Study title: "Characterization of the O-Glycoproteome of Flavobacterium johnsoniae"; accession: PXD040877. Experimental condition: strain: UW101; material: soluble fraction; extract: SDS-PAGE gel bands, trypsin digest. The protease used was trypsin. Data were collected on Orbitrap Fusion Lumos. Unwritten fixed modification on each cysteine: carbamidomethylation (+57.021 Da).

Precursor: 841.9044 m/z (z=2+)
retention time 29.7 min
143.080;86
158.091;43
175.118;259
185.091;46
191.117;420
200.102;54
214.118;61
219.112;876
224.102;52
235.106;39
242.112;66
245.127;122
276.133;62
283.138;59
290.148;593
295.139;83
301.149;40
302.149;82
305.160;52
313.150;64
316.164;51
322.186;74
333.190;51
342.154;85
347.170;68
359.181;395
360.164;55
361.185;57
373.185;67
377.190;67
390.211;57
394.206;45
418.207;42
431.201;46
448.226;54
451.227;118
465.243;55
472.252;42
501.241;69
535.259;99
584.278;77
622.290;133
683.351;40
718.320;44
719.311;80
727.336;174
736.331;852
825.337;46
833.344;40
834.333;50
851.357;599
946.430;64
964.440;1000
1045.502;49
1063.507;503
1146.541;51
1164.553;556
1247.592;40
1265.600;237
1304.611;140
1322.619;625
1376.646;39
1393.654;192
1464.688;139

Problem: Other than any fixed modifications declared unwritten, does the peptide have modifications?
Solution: Yes. Modification entry: oxidation on W15.

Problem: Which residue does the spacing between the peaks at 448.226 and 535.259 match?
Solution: It works out to 87.033, which fits serine (S) (residue mass 87.032).

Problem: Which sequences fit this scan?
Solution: FAAAGTTVIDNSSAW(+15.99)R
ID confidence: 0.90
Runners-up: none close

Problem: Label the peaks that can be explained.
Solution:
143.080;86 AA internal
158.091;43 y1-NH3
175.118;259 y1
185.091;46 n/a
191.117;420 a2
200.102;54 AAG internal
214.118;61 AAA internal
219.112;876 b2
224.102;52 n/a
235.106;39 n/a
242.112;66 n/a
245.127;122 n/a
276.133;62 n/a
283.138;59 n/a
290.148;593 b3
295.139;83 n/a
301.149;40 AAGT internal
302.149;82 n/a
305.160;52 n/a
313.150;64 n/a
316.164;51 n/a
322.186;74 n/a
333.190;51 a4
342.154;85 n/a
347.170;68 n/a
359.181;395 y2-H2O
360.164;55 y2-NH3
361.185;57 b4
373.185;67 n/a
377.190;67 y2
390.211;57 a5
394.206;45 n/a
418.207;42 b5
431.201;46 y3-NH3
448.226;54 y3
451.227;118 n/a
465.243;55 n/a
472.252;42 n/a
501.241;69 b6-H2O
535.259;99 y4
584.278;77 n/a
622.290;133 y5
683.351;40 n/a
718.320;44 y6-H2O
719.311;80 y6-NH3
727.336;174 n/a
736.331;852 y6
825.337;46 n/a
833.344;40 y7-H2O
834.333;50 y7-NH3
851.357;599 y7
946.430;64 y8-H2O
964.440;1000 y8
1045.502;49 y9-H2O
1063.507;503 y9
1146.541;51 y10-H2O
1164.553;556 y10
1247.592;40 y11-H2O
1265.600;237 y11
1304.611;140 y12-H2O
1322.619;625 y12
1376.646;39 y13-NH3
1393.654;192 y13
1464.688;139 y14